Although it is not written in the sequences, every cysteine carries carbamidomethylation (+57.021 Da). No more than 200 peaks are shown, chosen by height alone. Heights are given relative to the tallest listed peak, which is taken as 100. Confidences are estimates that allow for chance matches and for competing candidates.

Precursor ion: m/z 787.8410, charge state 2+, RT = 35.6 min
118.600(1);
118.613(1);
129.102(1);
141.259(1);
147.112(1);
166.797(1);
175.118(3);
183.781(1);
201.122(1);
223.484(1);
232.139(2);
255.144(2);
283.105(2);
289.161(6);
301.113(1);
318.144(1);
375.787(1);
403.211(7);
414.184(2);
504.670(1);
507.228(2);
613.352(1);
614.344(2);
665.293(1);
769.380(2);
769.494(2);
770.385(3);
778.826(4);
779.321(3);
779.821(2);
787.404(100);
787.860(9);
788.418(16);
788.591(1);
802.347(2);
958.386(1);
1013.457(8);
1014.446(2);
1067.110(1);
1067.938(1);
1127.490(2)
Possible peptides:
1. EGNFNPNHNFDNR | 99%
Chemical formula: C66H91N23O23 | Monoisotopic mass: 1573.6658 Da | Matched intensity: 18% | Cleavages seen: 7 of 12 | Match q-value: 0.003 | Neutral mass: 1573.667 Da | Order not shown by the fragments: E1-N3, P6-N7, N9-D11
Matched peaks:
- 175.118: y1
- 283.105: b3-H2O
- 289.161: y2
- 301.113: b3
- 507.228: y8^2+
- 665.293: y5
- 778.826: p-H2O^2+
- 779.321: p-H2O^2+ 13C
- 779.821: p-H2O^2+ 13C2
- 802.347: y6
- 1013.457: y8
- 1127.490: y9

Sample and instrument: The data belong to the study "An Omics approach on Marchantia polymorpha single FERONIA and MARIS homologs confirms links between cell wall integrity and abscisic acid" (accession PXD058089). Sample source (organism): Marchantia polymorpha. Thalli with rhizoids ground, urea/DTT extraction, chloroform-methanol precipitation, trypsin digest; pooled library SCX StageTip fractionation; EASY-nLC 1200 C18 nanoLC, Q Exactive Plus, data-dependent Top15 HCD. Sample conditions: run type: fraction series; material: thallus with rhizoids; pooled conditions: Tak-1, Tak-2, Mpfer-1, Mpmri-1; extract: strong cation exchange fractionation; fraction: SCX fraction 7. The digestion used trypsin. Acquisition details: instrument Q Exactive Plus, fragmentation HCD.